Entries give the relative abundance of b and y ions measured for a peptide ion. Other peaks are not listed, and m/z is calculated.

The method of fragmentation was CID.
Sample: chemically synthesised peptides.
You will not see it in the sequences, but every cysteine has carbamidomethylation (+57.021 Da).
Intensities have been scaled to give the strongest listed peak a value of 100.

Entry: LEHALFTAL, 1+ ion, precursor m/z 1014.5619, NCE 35
304.187 1 = y3,
380.193 3 = b3,
451.230 11 = b4,
451.255 11 = y4,
564.314 27 = b5,
564.339 27 = y5,
635.376 1 = y6,
711.382 57 = b6,
772.435 14 = y7,
812.430 47 = b7,
883.467 100 = b8,
901.478 2 = y8

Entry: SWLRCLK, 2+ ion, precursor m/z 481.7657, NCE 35
147.113 10 = y1,
260.197 4 = y2,
272.156 1 = b4++,
274.119 47 = b2,
288.668 1 = y4++,
345.210 12 = y5++,
352.171 4 = b5++,
387.203 4 = b3,
408.713 5 = b6++,
420.228 11 = y3,
438.250 21 = y6++,
543.304 15 = b4,
576.329 32 = y4,
689.413 100 = y5,
703.334 22 = b5,
816.419 95 = b6,
875.492 1 = y6

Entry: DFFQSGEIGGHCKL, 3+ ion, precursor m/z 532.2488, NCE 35
260.197 1 = y2,
263.103 16 = b2,
279.147 1 = y4++,
307.658 1 = y5++,
336.168 2 = y6++,
410.171 6 = b3,
420.228 2 = y3,
457.232 4 = y8++,
485.742 13 = y9++,
529.258 1 = y10++,
538.230 1 = b4,
557.286 1 = y4,
588.259 1 = b11++,
593.288 26 = y11++,
614.308 1 = y5,
625.262 3 = b5,
666.822 100 = y12++,
671.329 4 = y6,
732.322 3 = b13++,
740.356 1 = y13++,
784.413 1 = y7,
811.326 1 = b7,
913.456 1 = y8,
924.410 1 = b8,
970.477 1 = y9,
981.431 1 = b9,
1038.453 1 = b10,
1057.510 1 = y10,
1335.542 1 = b12

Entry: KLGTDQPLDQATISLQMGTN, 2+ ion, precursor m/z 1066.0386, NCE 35
400.255 2 = b4,
422.170 9 = y4,
515.282 10 = b5,
550.229 11 = y5,
584.304 3 = b11++,
643.341 16 = b6,
663.313 8 = y6,
691.370 4 = b13++,
740.394 6 = b7,
750.345 26 = y7,
791.428 4 = b15++,
853.478 12 = b8,
855.457 10 = b16++,
863.429 16 = y8,
920.977 17 = b17++,
949.488 14 = b18++,
964.477 20 = y9,
968.505 22 = b9,
1000.012 76 = b19++,
1035.514 33 = y10,
1096.563 14 = b10,
1163.573 12 = y11,
1167.600 24 = b11,
1268.648 16 = b12,
1278.599 9 = y12,
1381.732 100 = b13,
1391.683 2 = y13,
1468.764 10 = b14,
1488.736 14 = y14,
1581.848 22 = b15,
1616.795 5 = y15,
1709.907 18 = b16,
1731.822 1 = y16,
1832.870 1 = y17,
1840.947 4 = b17,
1889.891 1 = y18

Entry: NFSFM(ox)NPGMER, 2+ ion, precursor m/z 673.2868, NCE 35
262.119 29 = b2,
295.142 3 = y5++,
304.162 29 = y2,
349.151 13 = b3,
352.163 2 = y6++,
435.202 10 = y3,
492.223 9 = y4,
496.219 7 = b4,
499.215 17 = y8++,
542.731 62 = y9++,
589.276 76 = y5,
616.265 41 = y10++,
643.254 39 = b5,
703.319 49 = y6,
757.297 20 = b6,
850.355 51 = y7,
854.350 1 = b7,
911.372 5 = b8,
997.423 100 = y8,
1042.412 6 = b9,
1084.455 100 = y9,
1171.455 9 = b10

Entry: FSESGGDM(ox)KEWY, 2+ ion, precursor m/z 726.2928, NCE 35
235.108 2 = b2,
364.150 1 = b3,
368.160 10 = y2,
444.184 1 = y6++,
451.182 2 = b4,
478.195 1 = b9++,
497.203 1 = y3,
501.205 1 = y8++,
508.204 1 = b5,
542.716 5 = b10++,
544.721 1 = y9++,
565.225 1 = b6,
609.243 5 = y10++,
625.298 3 = y4,
635.756 100 = b11++,
652.759 2 = y11++,
680.252 5 = b7,
772.333 4 = y5,
827.288 2 = b8,
887.360 2 = y6,
944.382 4 = y7,
955.383 5 = b9,
1001.403 8 = y8,
1084.425 33 = b10,
1088.435 9 = y9,
1217.478 2 = y10,
1270.505 7 = b11,
1304.510 1 = y11

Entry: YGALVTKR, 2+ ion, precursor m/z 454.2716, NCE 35
175.119 11 = y1,
221.092 40 = b2,
252.169 3 = y4++,
292.129 54 = b3,
303.214 7 = y2,
308.711 13 = y5++,
344.229 45 = y6++,
372.740 56 = y7++,
404.262 65 = y3,
405.213 28 = b4,
503.330 100 = y4,
504.282 33 = b5,
605.329 2 = b6,
616.414 51 = y5,
687.451 22 = y6,
733.424 3 = b7,
744.473 17 = y7

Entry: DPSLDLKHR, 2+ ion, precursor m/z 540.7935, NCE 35
175.119 1 = y1,
213.087 1 = b2,
277.182 1 = y4++,
300.119 1 = b3,
312.178 5 = y2,
334.696 1 = y5++,
385.208 1 = b7++,
391.238 1 = y6++,
413.203 2 = b4,
434.754 6 = y7++,
440.273 3 = y3,
483.280 100 = y8++,
528.230 3 = b5,
553.357 5 = y4,
641.314 3 = b6,
668.384 4 = y5,
769.409 2 = b7,
781.468 2 = y6,
868.500 1 = y7,
906.468 1 = b8,
965.553 1 = y8

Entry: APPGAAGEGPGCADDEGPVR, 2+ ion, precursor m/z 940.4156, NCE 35
266.150 1 = b3,
323.171 6 = b4,
371.240 2 = y3,
394.208 8 = b5,
428.262 18 = y4,
465.246 13 = b6,
522.267 6 = b7,
538.227 2 = y10++,
557.304 51 = y5,
651.310 25 = b8,
672.331 50 = y6,
708.296 14 = y14++,
708.331 14 = b9,
787.358 9 = y7,
805.384 2 = b10,
856.371 64 = y18++,
858.395 13 = y8,
862.405 3 = b11,
904.897 100 = y19++,
1018.426 6 = y9,
1022.436 9 = b12,
1075.447 8 = y10,
1093.473 8 = b13,
1172.500 26 = y11,
1208.500 38 = b14,
1229.521 53 = y12,
1323.527 38 = b15,
1358.564 7 = y13,
1415.586 31 = y14,
1452.570 13 = b16,
1486.623 16 = y15,
1557.660 2 = y16,
1606.644 1 = b18,
1614.681 6 = y17,
1705.712 5 = b19,
1711.734 31 = y18

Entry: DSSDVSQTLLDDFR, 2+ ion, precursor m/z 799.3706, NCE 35
290.098 2 = b3,
322.187 25 = y2,
405.125 12 = b4,
437.214 15 = y3,
440.232 1 = y7++,
504.194 33 = b5,
504.261 33 = y8++,
547.777 1 = y9++,
552.241 59 = y4,
591.226 9 = b6,
597.312 1 = y10++,
654.825 1 = y11++,
665.325 62 = y5,
719.284 12 = b7,
741.857 1 = y13++,
778.409 34 = y6,
820.332 11 = b8,
879.457 49 = y7,
933.416 22 = b9,
1007.516 21 = y8,
1046.500 30 = b10,
1094.548 100 = y9,
1161.527 11 = b11,
1193.616 10 = y10,
1276.554 8 = b12,
1308.643 4 = y11,
1395.675 1 = y12,
1423.622 5 = b13,
1482.707 1 = y13

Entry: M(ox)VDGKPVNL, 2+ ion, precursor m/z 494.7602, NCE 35
246.145 14 = y2,
247.111 29 = b2,
274.131 1 = b5++,
314.195 1 = y6++,
345.213 1 = y3,
362.138 16 = b3,
371.708 1 = y7++,
372.191 2 = b7++,
419.159 3 = b4,
421.243 17 = y8++,
429.213 31 = b8++,
442.266 18 = y4,
547.254 10 = b5,
570.361 3 = y5,
627.382 26 = y6,
644.307 1 = b6,
742.409 100 = y7,
743.376 60 = b7,
841.478 4 = y8,
857.419 7 = b8

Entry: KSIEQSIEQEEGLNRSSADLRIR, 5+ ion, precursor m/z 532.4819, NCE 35
165.113 1 = b3++,
175.119 2 = y1,
216.134 1 = b2,
222.656 2 = y3++,
229.634 1 = b4++,
277.500 1 = y7+++,
279.198 66 = y4++,
288.203 2 = y2,
293.663 3 = b5++,
306.510 1 = y8+++,
329.218 4 = b3,
336.711 3 = y5++,
337.179 9 = b6++,
358.544 1 = y9+++,
393.721 13 = b7++,
396.558 4 = y10+++,
415.746 1 = y7++,
434.253 6 = y11+++,
444.304 5 = y3,
453.260 37 = y12+++,
458.243 47 = b8++,
458.261 47 = b4,
459.262 11 = y8++,
496.274 88 = y13+++,
522.272 34 = b9++,
581.975 100 = y15+++,
586.320 28 = b5,
586.793 28 = b10++,
594.334 3 = y10++,
639.317 3 = b17+++,
650.876 2 = y11++,
651.315 10 = b11++,
662.684 37 = y17+++,
662.996 37 = b18+++,
672.415 3 = y5,
673.352 43 = b6,
679.387 4 = y12++,
679.825 4 = b12++,
691.694 37 = y18+++,
701.338 6 = b19+++,
734.380 3 = y19+++,
736.367 3 = b13++,
743.908 1 = y13++,
777.395 1 = y20+++,
786.436 27 = b7,
793.389 1 = b14++,
808.429 1 = y14++,
815.089 1 = y21+++,
828.761 1 = b22+++,
830.484 1 = y7,
844.100 1 = y22+++,
871.439 3 = b15++,
872.458 1 = y15++,
915.478 9 = b8,
917.516 1 = y8,
958.471 1 = b17++,
993.522 1 = y17++,
1043.537 1 = b9,
1073.617 1 = y9,
1108.046 1 = b20++,
1172.579 1 = b10,
1187.660 1 = y10,
1301.622 1 = b11,
1358.643 1 = b12